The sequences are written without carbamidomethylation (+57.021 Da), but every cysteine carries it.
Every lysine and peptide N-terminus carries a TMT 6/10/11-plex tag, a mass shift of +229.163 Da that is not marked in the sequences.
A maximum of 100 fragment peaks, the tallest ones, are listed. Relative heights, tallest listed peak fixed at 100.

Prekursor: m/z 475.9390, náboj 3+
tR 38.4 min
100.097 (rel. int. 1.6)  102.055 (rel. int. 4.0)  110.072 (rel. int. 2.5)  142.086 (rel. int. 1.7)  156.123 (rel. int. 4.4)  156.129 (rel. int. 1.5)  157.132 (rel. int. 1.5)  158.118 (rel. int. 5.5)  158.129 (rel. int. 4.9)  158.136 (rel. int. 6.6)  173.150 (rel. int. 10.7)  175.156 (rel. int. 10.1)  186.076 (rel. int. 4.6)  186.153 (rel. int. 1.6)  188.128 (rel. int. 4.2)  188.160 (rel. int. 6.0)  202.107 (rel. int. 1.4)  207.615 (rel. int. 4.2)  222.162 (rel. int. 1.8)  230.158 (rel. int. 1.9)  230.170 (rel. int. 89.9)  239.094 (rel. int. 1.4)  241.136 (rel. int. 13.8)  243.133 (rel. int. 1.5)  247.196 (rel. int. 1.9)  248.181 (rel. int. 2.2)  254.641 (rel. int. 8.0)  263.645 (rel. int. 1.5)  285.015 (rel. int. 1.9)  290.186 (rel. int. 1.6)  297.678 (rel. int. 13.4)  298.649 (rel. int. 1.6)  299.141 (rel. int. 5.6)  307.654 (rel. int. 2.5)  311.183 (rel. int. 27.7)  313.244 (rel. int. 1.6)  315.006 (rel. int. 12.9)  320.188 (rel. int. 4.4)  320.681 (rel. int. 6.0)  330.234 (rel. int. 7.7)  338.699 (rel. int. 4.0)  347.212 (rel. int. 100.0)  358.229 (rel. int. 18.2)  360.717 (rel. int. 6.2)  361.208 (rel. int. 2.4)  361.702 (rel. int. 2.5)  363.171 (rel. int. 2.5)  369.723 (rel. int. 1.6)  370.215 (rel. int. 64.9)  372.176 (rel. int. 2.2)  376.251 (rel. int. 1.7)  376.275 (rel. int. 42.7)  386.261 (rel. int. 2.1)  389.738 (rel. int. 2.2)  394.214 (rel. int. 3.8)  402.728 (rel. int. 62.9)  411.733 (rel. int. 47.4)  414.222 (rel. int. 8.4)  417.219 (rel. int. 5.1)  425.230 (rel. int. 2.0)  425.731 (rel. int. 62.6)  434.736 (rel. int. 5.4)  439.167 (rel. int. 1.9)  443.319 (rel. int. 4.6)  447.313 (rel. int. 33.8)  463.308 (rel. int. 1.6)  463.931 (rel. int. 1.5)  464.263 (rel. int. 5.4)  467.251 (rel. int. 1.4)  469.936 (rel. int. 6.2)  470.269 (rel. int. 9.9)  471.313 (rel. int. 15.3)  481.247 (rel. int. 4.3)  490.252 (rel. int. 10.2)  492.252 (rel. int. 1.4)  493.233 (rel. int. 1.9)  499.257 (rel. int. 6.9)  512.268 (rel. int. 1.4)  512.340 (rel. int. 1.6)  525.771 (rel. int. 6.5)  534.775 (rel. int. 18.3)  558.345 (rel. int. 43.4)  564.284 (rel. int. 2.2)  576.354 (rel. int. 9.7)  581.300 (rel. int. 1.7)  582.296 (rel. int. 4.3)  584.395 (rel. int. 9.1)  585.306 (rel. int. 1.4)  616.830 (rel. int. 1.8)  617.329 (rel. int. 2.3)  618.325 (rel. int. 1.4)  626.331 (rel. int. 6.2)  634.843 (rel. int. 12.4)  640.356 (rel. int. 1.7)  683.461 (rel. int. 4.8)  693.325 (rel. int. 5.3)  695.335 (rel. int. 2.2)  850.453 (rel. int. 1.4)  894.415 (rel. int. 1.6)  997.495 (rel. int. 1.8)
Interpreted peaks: 230.17 [intact tag], 558.35 [y3-H2O], 376.28 [y1], 447.31 [y2], 358.23 [b1], 471.31 [b2], 470.27 [precursor-H2O³⁺+i], 576.35 [y3], 584.40 [b3], 330.23 [a1], 469.94 [precursor-H2O³⁺], 683.46 [b4], 443.32 [a2], 102.06 [imm. E], 363.17 [y4-H2O²⁺], 372.18 [y4²⁺], 493.23 [internal IIVE(ca)], 850.45 [b5]
Leading candidate: QIIVEEAK and a calcium ion in place of two protons (+37.947 Da), position not fixed by the fragments - very likely
From protein: Cofilin-2 (Cfl2, P45591); Position in protein: 46-53; Protein's organism: Mus musculus; Neutral mass: 1424.795 Da

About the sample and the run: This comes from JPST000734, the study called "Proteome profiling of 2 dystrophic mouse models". The sample under study is from Mus musculus. Sample details: strain: C57BL/6 background; material: tibialis anterior muscle; health: mixed: healthy and Duchenne muscular dystrophy models; multiplexed genotypes: wild type, mdx, mdx52 (3 mice each); fraction: IEF fraction 57. The proteins underwent trypsin digestion. Instrument: Q Exactive; fragmentation: HCD.